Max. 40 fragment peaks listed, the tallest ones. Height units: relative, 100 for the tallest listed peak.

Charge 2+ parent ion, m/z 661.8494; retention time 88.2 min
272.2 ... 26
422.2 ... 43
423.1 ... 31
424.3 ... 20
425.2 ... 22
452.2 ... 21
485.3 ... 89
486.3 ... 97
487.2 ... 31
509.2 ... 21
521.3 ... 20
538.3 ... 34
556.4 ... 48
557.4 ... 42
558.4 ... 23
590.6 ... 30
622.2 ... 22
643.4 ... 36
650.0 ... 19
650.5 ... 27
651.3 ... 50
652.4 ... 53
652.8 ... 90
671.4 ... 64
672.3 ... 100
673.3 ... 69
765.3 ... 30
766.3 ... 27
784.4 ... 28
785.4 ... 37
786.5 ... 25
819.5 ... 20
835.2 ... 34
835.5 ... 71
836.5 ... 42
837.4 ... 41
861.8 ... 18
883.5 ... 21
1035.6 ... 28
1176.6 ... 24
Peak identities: parent-H2O++ (652.8), y8 (835.5), y4 (422.2), y8 M+1 (836.5), b8-H2O (784.4), y10 (1035.6), b12 (1176.6), b9-H2O (883.5), y5 (521.3)
Proposed sequence: SSLSLSQVVSGMK
Confidence in the match: 90%
PTMs: none
Error: -5.2 ppm
Share of listed intensity explained: 23%
Organism: Prymnesium parvum
Measured neutral mass: 1321.684 Da

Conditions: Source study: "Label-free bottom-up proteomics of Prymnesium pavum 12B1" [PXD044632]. Species: Prymnesium parvum. The proteins were cleaved with trypsin. Run on Orbitrap Fusion, fragmented with CID. Fragment tolerance: 0.5 m/z.